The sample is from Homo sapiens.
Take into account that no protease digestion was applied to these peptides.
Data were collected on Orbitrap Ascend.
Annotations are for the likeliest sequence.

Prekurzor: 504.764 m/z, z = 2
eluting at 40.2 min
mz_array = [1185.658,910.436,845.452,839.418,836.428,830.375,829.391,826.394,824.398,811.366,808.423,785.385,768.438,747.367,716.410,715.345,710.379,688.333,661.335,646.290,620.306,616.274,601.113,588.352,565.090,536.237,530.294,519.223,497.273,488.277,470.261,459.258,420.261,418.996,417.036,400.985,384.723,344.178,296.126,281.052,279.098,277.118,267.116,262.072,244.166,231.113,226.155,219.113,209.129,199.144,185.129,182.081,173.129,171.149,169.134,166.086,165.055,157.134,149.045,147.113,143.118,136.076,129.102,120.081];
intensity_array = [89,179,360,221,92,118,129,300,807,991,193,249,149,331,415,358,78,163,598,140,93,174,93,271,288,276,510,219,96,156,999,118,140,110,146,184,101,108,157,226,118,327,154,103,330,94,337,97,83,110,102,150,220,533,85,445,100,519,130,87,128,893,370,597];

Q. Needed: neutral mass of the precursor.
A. M = (m/z − 1.00728) × 2 = 1007.513 Da.

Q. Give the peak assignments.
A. 129.10: y1-H2O+; 136.08: imm(Y); 147.11: y1+; 157.13: a2+; 185.13: b2+; 226.16: y2-H2O+; 244.17: y2+; 459.26: y4+; 530.29: y5+; 661.34: y6+; 824.40: y7+

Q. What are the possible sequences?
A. ALYMASQPK [99%]